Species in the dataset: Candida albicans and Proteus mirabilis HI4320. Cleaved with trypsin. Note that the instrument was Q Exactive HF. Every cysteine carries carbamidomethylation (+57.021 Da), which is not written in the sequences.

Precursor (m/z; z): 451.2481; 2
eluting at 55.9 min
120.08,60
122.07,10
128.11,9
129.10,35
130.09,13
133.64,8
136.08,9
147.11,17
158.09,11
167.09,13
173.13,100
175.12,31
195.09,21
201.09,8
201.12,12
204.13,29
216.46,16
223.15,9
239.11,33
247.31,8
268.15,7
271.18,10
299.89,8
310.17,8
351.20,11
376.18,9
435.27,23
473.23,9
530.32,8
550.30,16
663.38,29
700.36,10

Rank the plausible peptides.
THIDFLR (fairly confident, 95%)

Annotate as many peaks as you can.
175.12	y_1 +R
435.27	y_3 +FL
550.30	y_4 +D
663.38	y_5 +I
239.11	b_2 +TH
158.09	y_1-NH3
271.18	y_2-NH3
376.18	IDF internal
120.08	immonium F

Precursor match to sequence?
The m/z calculates to 451.2482, so the error is -0.1 ppm.